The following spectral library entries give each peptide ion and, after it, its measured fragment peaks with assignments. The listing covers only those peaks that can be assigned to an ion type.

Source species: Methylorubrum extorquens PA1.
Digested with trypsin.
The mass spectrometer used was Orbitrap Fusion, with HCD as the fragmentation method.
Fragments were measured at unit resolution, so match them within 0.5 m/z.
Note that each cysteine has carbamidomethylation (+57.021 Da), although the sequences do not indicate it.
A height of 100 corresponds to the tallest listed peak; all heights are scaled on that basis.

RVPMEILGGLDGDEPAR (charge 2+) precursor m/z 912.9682
129.2 | 12 <a1>
175.1 | 33 <y1>
228.2 | 15 <a2>
256.1 | 23 <b2>
326.2 | 17 <y3-NH3>
343.2 | 54 <y3>
465.3 | 24 <y9++>
472.2 | 100 <y4>
473.1 | 25 <y4 iso1>
613.2 | 17 <b5>
644.4 | 67 <y6>
645.4 | 27 <y6 iso1>
671.3 | 11 <y13++>
1181.7 | 47 <b11>
1353.8 | 32 <b13>
1482.8 | 17 <b14>
Conf.: confident

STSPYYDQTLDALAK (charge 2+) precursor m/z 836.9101
129.2 | 25 <y1-H2O>
136.1 | 24 <Imm-Y>
147.0 | 15 <y1>
171.0 | 12 <b2-H2O>
201.1 | 16 <y2-NH3>
218.2 | 25 <y2>
258.1 | 23 <b3-H2O>
402.3 | 15 <y4>
699.6 | 100 <y12++>
731.5 | 11 <y7>
859.6 | 20 <y8>
974.6 | 55 <y9>
975.6 | 17 <y9 iso1>
1137.7 | 59 <y10>
1138.7 | 21 <y10 iso1>
1300.8 | 10 <y11>
Conf.: confident